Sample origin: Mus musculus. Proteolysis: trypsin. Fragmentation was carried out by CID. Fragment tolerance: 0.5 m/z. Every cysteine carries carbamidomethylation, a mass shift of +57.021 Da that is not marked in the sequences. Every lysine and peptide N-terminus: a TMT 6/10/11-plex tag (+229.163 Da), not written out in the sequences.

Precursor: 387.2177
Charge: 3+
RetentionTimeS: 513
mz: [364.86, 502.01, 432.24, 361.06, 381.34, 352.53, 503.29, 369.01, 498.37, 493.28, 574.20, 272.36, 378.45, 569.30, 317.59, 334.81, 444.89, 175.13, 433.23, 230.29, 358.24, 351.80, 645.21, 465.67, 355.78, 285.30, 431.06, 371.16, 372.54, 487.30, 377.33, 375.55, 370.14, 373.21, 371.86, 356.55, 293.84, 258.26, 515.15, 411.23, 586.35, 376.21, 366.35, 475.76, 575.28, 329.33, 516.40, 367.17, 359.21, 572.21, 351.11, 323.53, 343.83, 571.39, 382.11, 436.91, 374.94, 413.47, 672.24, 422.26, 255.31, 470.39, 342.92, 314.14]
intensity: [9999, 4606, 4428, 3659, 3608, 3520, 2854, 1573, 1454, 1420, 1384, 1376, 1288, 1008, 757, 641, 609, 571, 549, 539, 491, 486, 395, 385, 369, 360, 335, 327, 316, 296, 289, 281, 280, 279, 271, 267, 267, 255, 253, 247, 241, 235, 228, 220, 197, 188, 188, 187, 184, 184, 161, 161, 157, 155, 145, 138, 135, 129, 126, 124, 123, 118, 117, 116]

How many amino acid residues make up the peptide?
Number of residues: 9.

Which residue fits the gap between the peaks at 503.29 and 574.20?
The gap comes to 70.91. The residue that fits is alanine (A), residue mass 71.04.

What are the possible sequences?
SDAAASRPR, very strong, 99%

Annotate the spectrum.
175.13	y1
258.26	y4²⁺
272.36	y2
293.84	y5²⁺
364.86	y7²⁺
381.34	parent-H2O³⁺
432.24	b2
433.23	b2+i
444.89	b7²⁺
493.28	b8²⁺
498.37	y4-NH3
503.29	b3
569.30	y5-NH3
574.20	b4
575.28	b4+i
586.35	y5
645.21	b5

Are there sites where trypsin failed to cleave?
It has none.

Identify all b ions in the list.
b2, b3, b4, b5, b7 and b8.

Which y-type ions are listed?
y1, y2, y4, y5 and y7.